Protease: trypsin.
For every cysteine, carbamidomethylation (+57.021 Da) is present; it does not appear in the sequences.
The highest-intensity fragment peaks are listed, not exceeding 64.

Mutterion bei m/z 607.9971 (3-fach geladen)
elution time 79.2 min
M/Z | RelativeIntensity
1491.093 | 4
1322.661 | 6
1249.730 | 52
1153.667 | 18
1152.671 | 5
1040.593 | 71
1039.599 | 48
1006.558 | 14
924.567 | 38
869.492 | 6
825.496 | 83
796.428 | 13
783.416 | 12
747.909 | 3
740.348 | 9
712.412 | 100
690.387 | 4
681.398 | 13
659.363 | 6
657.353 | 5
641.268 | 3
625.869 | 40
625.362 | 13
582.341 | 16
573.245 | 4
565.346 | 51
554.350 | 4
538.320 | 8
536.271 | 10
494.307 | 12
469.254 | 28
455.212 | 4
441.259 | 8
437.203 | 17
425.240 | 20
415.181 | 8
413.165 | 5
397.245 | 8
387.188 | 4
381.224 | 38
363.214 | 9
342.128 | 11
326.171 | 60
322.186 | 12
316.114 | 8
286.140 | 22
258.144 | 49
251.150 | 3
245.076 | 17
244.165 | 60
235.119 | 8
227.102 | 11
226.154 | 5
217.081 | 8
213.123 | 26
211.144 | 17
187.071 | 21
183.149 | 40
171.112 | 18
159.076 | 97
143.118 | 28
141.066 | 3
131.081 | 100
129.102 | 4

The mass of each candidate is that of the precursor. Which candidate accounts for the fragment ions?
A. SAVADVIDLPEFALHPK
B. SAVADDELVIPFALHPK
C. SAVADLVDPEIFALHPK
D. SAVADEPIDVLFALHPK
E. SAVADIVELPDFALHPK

Choose D, SAVADEPIDVLFALHPK. Matched b and y ions per candidate: 7 for A, 7 for B, 8 for C, 14 for D and 7 for E.

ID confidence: 0.99
Assigned peaks: 712.412 is y6; 131.081 is a2; 159.076 is b2; 825.496 is y7; 244.165 is y2; 326.171 is internal PID; 1249.730 is y11; 565.346 is y5; 258.144 is b3; 1039.599 is y9; 183.149 is internal PI-CO; 381.224 is y3; 924.567 is y8; 469.254 is internal FALH; 143.118 is internal AV-CO; 286.140 is internal VAD; 187.071 is internal AD; 425.240 is internal PIDV; 171.112 is internal AV; 245.076 is internal DE; 211.144 is internal PI; 625.362 is y11++; 494.307 is y4; 322.186 is internal ALH; 342.128 is internal DEP; 227.102 is internal EP; 363.214 is y3-H2O; 316.114 is internal ADE; 415.181 is internal VADE; 235.119 is internal HP; 217.081 is internal DE-CO; 538.320 is internal PIDVL; 413.165 is internal ADEP; 1152.671 is y10; 226.154 is y2-H2O; 129.102 is y1-H2O; 573.245 is b6; 455.212 is internal DEPI; 251.150 is internal LH; 141.066 is b2-H2O